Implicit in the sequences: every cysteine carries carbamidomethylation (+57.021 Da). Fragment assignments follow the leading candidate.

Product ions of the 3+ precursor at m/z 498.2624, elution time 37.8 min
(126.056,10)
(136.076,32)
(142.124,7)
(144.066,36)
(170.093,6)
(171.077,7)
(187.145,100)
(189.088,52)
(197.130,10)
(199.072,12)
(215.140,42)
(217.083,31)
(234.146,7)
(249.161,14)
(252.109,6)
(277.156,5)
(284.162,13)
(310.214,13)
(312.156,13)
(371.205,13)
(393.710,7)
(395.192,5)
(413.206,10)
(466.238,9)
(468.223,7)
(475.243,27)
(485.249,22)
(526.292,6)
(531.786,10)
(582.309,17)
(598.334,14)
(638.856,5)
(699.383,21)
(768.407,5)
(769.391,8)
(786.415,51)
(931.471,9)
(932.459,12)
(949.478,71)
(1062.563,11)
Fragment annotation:
  234.146 y2 +SK
  371.205 y3 +H
  485.249 y4 +N
  598.334 y5 +I
  699.383 y6 +T
  786.415 y7 +S
  393.710 y7²⁺
  949.478 y8 +Y
  475.243 y8²⁺
  1062.563 y9 +I
  531.786 y9²⁺
  582.309 y10²⁺ +T
  638.856 y11²⁺ +I
  217.083 b2 +DT
  468.223 y4-NH3
  768.407 y7-H2O
  769.391 y7-NH3
  931.471 y8-H2O
  932.459 y8-NH3
  466.238 y8-H2O²⁺
  199.072 b2-H2O
  312.156 b3-H2O
  413.206 b4-H2O
  526.292 b5-H2O
  189.088 a2
  187.145 int. TI-CO
  197.130 int. TI-H2O
  215.140 int. TI
  249.161 int. IY-CO
  252.109 int. NH
  277.156 int. IY
  136.076 imm(Y)
Peptide call: DTITIYSTINHSK (0.99)
Calculated mass: 1491.7569 Da; Backbone bonds with an ion: 10 of 12; From protein: SLAM family member 6 (SLAMF6, Q96DU3); Stretches of unproven order: D1-T2, S12-K13

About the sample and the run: The analysed material came from Homo sapiens. Fragmentation technique: HCD.